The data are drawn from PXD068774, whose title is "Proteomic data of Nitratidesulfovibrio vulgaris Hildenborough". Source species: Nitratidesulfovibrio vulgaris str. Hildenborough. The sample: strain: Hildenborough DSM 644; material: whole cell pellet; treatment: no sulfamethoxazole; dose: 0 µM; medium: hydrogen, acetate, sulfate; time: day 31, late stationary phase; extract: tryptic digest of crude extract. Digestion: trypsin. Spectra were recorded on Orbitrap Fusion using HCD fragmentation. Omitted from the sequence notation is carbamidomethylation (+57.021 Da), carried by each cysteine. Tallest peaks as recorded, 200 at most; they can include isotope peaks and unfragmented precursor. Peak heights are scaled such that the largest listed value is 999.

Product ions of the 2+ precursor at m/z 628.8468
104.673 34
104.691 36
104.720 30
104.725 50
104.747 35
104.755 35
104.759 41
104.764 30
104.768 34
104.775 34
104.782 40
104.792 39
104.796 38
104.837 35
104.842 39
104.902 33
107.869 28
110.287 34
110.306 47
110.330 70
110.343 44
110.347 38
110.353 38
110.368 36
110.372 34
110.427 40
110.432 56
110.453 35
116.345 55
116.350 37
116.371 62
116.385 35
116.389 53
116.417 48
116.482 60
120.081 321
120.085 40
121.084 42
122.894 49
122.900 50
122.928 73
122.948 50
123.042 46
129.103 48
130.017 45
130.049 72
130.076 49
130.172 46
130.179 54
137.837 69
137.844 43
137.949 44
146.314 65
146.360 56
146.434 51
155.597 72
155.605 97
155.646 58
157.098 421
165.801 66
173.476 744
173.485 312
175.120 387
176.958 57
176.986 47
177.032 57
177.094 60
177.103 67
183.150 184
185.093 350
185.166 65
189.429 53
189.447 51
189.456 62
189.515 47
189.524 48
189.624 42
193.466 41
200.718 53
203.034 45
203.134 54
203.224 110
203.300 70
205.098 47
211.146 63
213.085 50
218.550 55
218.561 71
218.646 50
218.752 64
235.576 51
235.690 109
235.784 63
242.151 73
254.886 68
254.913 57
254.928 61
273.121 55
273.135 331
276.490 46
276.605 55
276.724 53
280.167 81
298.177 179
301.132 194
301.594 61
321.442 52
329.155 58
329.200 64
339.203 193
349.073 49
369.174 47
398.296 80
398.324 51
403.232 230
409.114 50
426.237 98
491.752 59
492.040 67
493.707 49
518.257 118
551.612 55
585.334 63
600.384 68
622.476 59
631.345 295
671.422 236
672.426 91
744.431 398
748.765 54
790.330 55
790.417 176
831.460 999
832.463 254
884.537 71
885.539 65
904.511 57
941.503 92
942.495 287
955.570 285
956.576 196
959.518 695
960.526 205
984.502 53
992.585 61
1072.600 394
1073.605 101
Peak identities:
y1 175.120
y3 403.232
y4 518.257
y5 631.345
y6 744.431
y7 831.460
y8 959.518
y9 1072.600
y10++ 585.334
b2 185.093
b3 298.177
b4 426.237
y2-NH3 273.121
y8-H2O 941.503
y8-NH3 942.495
b3-H2O 280.167
a2 157.098
internal PL-CO 183.150
internal PL 211.146
internal LQ 242.151
internal PLQ 339.203
y7 iso1 832.463
y8 iso1 960.526
y9 iso1 1073.605
Top candidate: SPLQSLLDIDR [confident]
Mods: none | Explained intensity: 41% | Bonds covered: 9 of 10 | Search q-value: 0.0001 | Source protein: 5-enolpyruvylshikimate-3-phosphate synthase-like protein (Dvul_2138, A0A0H3A940) | Protein positions: 77-87 | Residues the ladder does not order: I9-D10